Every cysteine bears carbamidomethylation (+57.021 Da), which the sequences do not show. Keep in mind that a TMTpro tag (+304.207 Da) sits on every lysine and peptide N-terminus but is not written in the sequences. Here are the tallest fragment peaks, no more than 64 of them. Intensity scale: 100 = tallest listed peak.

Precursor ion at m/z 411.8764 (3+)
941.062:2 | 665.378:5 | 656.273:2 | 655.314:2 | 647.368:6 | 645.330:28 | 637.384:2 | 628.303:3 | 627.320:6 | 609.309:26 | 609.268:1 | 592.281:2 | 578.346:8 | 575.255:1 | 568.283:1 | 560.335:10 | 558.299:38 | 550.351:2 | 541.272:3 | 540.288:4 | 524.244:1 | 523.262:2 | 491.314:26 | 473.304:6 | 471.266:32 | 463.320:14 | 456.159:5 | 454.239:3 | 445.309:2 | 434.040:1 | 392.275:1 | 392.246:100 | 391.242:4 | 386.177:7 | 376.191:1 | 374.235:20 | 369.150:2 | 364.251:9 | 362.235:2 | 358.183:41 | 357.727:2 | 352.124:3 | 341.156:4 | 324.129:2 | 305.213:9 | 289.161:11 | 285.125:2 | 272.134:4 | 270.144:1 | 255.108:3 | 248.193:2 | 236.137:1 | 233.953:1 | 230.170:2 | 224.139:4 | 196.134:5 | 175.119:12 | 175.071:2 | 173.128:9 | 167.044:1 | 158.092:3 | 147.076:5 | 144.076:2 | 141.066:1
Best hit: SVSSLS(+79.97)NR
Confidence in the match: 0.99
Modified residues: phosphorylation on S6; Monoisotopic mass: 1232.6087 Da; Bond coverage: 7 of 7; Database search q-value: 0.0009; Taxon: Homo sapiens; Observed mass: 1232.607 Da; Residues the ladder does not order: none
Annotated peaks: 147.08 int(SS-CO), 158.09 y1-NH3, 175.07 int(SS), 175.12 y1, 236.14 y4-H3PO4++, 272.13 y2-NH3, 285.13 y4++, 289.16 y2, 305.21 intact tag, 358.18 y3-H3PO4, 364.25 a1, 392.25 b1, 456.16 y3, 463.32 a2, 471.27 y4-H3PO4, 473.30 b2-H2O, 491.31 b2, 550.35 a3, 558.30 y5-H3PO4, 560.34 b3-H2O, 578.35 b3, 637.38 a4, 645.33 y6-H3PO4, 647.37 b4-H2O, 656.27 y5, 665.38 b4

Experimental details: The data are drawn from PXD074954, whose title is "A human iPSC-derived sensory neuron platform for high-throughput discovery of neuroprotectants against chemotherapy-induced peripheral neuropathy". Sample: Homo sapiens. The sample: run type: fraction series; extract: Fe-NTA phosphopeptide enrichment; fraction: 23. Proteins were cut into peptides with trypsin. MS/MS on Orbitrap Ascend, fragmentation by HCD.